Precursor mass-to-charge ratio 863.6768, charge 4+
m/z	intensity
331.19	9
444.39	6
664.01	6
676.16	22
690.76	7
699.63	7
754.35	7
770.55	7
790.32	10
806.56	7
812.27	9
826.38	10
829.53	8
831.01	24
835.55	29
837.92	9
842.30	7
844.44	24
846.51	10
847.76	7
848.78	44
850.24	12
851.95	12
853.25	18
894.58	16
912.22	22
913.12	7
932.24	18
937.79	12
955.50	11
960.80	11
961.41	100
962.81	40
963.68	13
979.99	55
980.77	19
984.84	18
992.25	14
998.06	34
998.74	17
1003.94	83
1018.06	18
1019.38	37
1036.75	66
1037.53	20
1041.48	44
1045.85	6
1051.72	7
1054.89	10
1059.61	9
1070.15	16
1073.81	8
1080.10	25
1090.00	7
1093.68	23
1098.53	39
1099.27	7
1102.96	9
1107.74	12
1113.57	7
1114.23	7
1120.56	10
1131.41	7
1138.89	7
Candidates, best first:
- (+43.01)-ATDLQSIQDEISALTDEIDGISNRTEFNGKK [possible, 40%]
Precursor neutral mass: 3450.678 Da
Fragment assignments: 1093.68 -> y9 | 912.22 -> y16++ | 962.81 -> y17++ | 1019.38 -> y18++ | 1054.89 -> y19++ | 1098.53 -> y20++ | 1003.94 -> y27+++ | 1041.48 -> y28+++ | 331.19 -> b3 | 444.39 -> b4 | 937.79 -> b17++ | 1051.72 -> b19++ | 1080.10 -> b20++ | 754.35 -> b7-H2O

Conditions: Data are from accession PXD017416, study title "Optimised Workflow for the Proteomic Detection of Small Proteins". The biological material was derived from Bacillus subtilis subsp. subtilis str. 168. The sample: strain: 168 trp+; material: cells; extract: Lys-C digest; method: LTQ Orbitrap Elite, CID. Acquired with CID fragmentation. Low-resolution MS/MS; allow 0.5 m/z on fragment masses.